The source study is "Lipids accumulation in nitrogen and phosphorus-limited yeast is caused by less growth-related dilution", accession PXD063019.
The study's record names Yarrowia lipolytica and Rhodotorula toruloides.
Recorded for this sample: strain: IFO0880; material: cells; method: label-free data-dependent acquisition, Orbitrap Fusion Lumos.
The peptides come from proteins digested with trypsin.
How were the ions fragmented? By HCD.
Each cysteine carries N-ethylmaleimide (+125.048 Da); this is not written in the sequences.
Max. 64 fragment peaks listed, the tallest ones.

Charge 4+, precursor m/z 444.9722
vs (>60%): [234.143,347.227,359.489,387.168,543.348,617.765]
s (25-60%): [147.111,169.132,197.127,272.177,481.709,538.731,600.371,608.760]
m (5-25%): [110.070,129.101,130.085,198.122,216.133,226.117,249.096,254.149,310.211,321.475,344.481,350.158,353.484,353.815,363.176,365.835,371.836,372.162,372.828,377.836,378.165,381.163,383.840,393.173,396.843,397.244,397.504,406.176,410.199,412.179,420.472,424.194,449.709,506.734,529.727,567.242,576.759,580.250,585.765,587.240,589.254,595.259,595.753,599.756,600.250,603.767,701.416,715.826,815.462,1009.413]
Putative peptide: PQHVM(+15.99)THDNTGPVISK
Assignment confidence: 80%
Competing matches: PQHVMTH(+15.99)DNTGPVISK 15%
The site of the modification is ambiguous.
Neutral mass: 1775.860 Da
Fragment matches (top candidate):
immonium H: 110.070
y1-H2O: 129.101
y1-NH3: 130.085
y1: 147.111
int. PV-CO: 169.132
int. PV: 197.127
a2: 198.122
y2-H2O: 216.133
b2: 226.117
y2: 234.143
int. GPV: 254.149
y5^2: 272.177
int. PVI: 310.211
b8^3: 321.475
y3: 347.227
b9^3: 359.489
b3: 363.176
b10^3: 393.173
int. PVIS: 397.244
b11^3: 412.179
b7^2: 424.194
b8^2: 481.709
b9-H2O^2: 529.727
b9^2: 538.731
y5: 543.348
b10-H2O^2: 580.250
b10^2: 589.254
y6: 600.371
b11-H2O^2: 608.760
b11^2: 617.765
y7: 701.416
b13^2: 715.826
y8: 815.462